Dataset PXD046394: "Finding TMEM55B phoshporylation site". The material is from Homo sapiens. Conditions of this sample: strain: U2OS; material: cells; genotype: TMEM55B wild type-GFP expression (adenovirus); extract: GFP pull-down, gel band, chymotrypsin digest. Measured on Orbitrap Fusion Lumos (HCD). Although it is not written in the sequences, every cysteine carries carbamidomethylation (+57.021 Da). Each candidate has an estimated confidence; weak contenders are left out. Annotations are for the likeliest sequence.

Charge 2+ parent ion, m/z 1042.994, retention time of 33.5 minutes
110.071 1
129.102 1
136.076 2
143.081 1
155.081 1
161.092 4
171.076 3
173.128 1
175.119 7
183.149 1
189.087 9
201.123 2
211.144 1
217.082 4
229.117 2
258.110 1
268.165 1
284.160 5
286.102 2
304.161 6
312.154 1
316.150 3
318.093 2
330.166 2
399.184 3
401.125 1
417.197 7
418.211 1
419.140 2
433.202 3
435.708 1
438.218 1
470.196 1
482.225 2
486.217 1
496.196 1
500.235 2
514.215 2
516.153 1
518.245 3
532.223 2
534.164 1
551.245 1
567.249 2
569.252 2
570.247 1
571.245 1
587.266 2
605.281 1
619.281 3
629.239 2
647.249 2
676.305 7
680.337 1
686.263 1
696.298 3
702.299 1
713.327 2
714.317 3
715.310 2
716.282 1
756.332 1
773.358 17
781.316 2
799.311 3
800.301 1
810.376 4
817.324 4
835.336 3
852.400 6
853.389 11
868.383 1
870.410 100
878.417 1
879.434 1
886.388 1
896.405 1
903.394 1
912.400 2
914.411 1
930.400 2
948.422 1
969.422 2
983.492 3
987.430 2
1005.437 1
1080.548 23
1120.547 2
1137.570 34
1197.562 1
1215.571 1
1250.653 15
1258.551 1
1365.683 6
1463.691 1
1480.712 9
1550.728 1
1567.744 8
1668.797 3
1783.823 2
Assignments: 870.410 (y7+), 1137.570 (y10+), 1080.548 (y9+), 773.358 (y6+), 1250.653 (y11+), 853.389 (y7-NH3+), 1480.712 (y13+), 189.087 (b2+), 1567.744 (y14+), 417.197 (b4+), 175.119 (y1+), 676.305 (y5+), 1365.683 (y12+), 304.161 (y2+), 852.400 (y7-H2O+), 284.160 (b3-H2O+), 817.324 (b8-H2O+), 217.082 (internal DT), 161.092 (a2+), 835.336 (b8+), 433.202 (y3+), 696.298 (internal PPGWEE), 1668.797 (y15+), 619.281 (y4+), 171.076 (b2-H2O+), 316.150 (internal SLD), 518.245 (b5+), 399.184 (b4-H2O+), 983.492 (y8+), 500.235 (b5-H2O+), 1783.823 (y16+), 330.166 (internal LDT), 201.123 (internal SL), 987.430 (b10-H2O+), 229.117 (internal LD), 1120.547 (y10-NH3+), 587.266 (b6-H2O+), 930.400 (b9-H2O+), 419.140 (internal DTSN(deam)), 318.093 (internal SN(deam)D), 173.128 (internal SL-CO), 1005.437 (b10+), 312.154 (internal LDT-H2O), 948.422 (b9+), 183.149 (internal PL-CO), 756.332 (y6-NH3+), 268.165 (internal LGP), 1197.562 (b12-H2O+), 1463.691 (y13-NH3+), 155.081 (internal GP), 702.299 (b7-H2O+), 1550.728 (y14-NH3+), 605.281 (b6+), 211.144 (internal PL), 1215.571 (b12+)
Candidates, best first:
1) TSLDTSN(deam)DLGPLPPGWEER, near certain, 99%
PTMs: deamidation on N7; Elemental formula: C90H137N23O34; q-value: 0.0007; From protein: E3 ubiquitin-protein ligase NEDD4 (NEDD4, P46934); Location: 883-901; Residues the ladder does not order: T1-S2